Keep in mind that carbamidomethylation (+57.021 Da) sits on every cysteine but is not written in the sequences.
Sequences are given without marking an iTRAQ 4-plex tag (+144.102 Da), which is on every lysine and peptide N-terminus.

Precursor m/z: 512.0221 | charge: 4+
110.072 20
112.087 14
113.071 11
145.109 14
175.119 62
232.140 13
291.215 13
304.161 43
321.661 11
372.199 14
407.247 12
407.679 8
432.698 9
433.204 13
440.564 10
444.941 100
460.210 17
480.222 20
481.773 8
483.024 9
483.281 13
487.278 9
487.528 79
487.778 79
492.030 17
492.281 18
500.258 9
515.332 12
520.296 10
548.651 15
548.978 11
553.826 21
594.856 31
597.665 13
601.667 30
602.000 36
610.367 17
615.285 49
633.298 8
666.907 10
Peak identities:
y1+ 175.119
y2+ 304.161
y3+ 433.204
y6++ 553.826
y7++ 610.367
y7+++ 407.247
y8++ 666.907
y8+++ 444.941
y9+++ 483.281
b1+ 232.140
b3-H3PO4+ 372.199
b4-H3PO4+ 500.258
b5-H3PO4+ 615.285
parent-H3PO4++++ 487.528
imm. R-NH3 112.087
intact tag 145.109
parent-H3PO4++++ isotope 487.778
Peptide: SAS(ph)QDLIKKEEER
How sure: 90%
Lower-ranked matches: S(ph)ASQDLIKKEEER 10%
Mods: phosphorylation on S3 | Theoretical neutral mass: 2044.0567 Da | Precursor error: +1.3 ppm | Explained intensity: 62% | Protein: LIM and calponin homology domains-containing protein 1 (Limch1, Q3UH68) | Organism: Mus musculus | Measured neutral mass: 2044.059 Da

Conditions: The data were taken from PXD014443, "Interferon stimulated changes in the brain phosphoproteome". The sample analysed here came from Mus musculus. Urea/thiourea lysis, reduction/alkylation, trypsin digestion, 4-plex iTRAQ labelling, phosphopeptide enrichment into single, multi and non-phosphorylated pools, offline HILIC fractionation (10 fractions), DDA on Q Exactive Plus. Experimental condition: material: primary astrocytes; extract: singly phosphorylated peptides; fraction: 2. Digest: trypsin.